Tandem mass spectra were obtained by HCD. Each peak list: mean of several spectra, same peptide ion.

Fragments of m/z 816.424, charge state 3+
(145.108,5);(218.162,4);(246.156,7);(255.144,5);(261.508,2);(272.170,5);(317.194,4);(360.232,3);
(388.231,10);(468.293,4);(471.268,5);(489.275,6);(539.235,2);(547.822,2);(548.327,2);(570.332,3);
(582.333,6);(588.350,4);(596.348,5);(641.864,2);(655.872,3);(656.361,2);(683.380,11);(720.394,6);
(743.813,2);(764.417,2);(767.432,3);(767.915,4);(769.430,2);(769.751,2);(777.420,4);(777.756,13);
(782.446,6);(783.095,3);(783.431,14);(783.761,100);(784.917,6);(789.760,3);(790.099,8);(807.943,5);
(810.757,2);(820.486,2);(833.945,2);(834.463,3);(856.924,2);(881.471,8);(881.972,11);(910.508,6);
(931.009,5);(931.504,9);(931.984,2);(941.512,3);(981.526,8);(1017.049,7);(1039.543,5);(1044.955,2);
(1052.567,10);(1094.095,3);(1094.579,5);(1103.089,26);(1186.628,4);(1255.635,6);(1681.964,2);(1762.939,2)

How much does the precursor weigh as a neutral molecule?
Neutral mass = 3 × (m/z − 1.00728) = 2446.250 Da.

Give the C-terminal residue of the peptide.
Arginine, symbol R.

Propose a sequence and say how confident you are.
[iTRAQ4plex]-TAATVFSK[iTRAQ4plex]S[Phospho]FEQVSGAPVPR
Estimated confidence: very strong, 99%

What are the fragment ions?
145.108  tag ion
218.162  a1
246.156  b1
255.144  y2-17
272.170  y2
317.194  b2
360.232  a3
388.231  b3
468.293  y4
471.268  b4-18
489.275  b4
547.822  b8^2
548.327  b8^2 13C
570.332  b5-18
582.333  b9-98^2
588.350  b5
596.348  y6
655.872  b10-98^2
683.380  y7
720.394  b11-98^2
782.446  y8
783.761  parent-98^3
807.943  y14-98^2
810.757  parent-17^3
833.945  b13-98^2
856.924  y14^2
881.471  y15-98^2
881.972  y15-98^2 13C
910.508  y9
931.009  y16-98^2
931.504  y16-98^2 13C
941.512  b16-98^2
981.526  y17-98^2
1017.049  y18-98^2
1039.543  y10
1052.567  y19-98^2
1186.628  y11
1255.635  y12-98

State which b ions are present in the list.
b1, b2, b3, b4, b5 and b8.